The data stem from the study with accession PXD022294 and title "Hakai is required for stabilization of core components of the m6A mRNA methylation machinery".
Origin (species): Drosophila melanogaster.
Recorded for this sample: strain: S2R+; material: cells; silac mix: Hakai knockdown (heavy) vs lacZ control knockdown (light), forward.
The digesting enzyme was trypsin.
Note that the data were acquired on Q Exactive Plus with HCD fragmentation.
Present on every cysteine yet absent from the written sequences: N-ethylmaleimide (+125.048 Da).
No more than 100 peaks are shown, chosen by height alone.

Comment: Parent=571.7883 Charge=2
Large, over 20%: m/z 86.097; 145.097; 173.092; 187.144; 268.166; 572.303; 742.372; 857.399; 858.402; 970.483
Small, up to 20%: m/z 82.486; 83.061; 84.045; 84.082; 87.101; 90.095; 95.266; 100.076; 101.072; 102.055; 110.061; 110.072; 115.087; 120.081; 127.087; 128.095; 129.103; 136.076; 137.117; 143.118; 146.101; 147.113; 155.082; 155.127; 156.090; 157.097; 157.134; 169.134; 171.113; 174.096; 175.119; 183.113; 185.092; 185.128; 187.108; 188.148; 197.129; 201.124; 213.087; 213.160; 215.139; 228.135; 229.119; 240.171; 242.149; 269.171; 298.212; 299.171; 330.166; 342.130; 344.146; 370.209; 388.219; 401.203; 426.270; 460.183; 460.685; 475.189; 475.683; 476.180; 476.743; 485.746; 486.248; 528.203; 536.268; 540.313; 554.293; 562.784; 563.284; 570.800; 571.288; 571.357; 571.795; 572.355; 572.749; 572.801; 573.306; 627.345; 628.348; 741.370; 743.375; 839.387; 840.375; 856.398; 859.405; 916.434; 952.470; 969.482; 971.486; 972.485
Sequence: ATIDDSNQLR(+10) 99%
Matched intensity: 70%
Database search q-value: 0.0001
Source protein: RNA polymerase II-associated protein 3 (spag, Q86PC1)
Residues: 260-269
Observed mass: 1141.562 Da
Order not fixed by the main ion series: none
Fragment ions: [(84.045, "Q-NH3 immonium"), (86.097, "L/I immonium"), (87.101, "L/I immonium 13C"), (101.072, "Q immonium"), (145.097, "a2+"), (146.101, "a2+ 13C"), (155.082, "b2-H2O+"), (173.092, "b2+"), (174.096, "b2+ 13C"), (185.128, "y1+"), (187.144, "internal-TI-CO"), (188.148, "internal-TI-CO 13C"), (197.129, "internal-TI-H2O"), (201.124, "internal-ID-CO"), (215.139, "internal-TI"), (229.119, "internal-ID"), (242.149, "internal-QL"), (268.166, "b3-H2O+"), (269.171, "b3-H2O+ 13C"), (298.212, "y2+"), (330.166, "internal-TID"), (344.146, "internal-IDD"), (401.203, "b4+"), (426.270, "y3+"), (476.743, "y8-H2O++"), (485.746, "y8++"), (486.248, "y8++ 13C"), (536.268, "y9++"), (540.313, "y4+"), (562.784, "parent-H2O++"), (563.284, "parent-H2O++ 13C"), (627.345, "y5+"), (628.348, "y5+ 13C"), (742.372, "y6+"), (743.375, "y6+ 13C"), (839.387, "y7-H2O+"), (840.375, "y7-NH3+"), (857.399, "y7+"), (858.402, "y7+ 13C"), (859.405, "y7+ 13C2"), (952.470, "y8-H2O+"), (970.483, "y8+"), (971.486, "y8+ 13C"), (972.485, "y8+ 13C2")]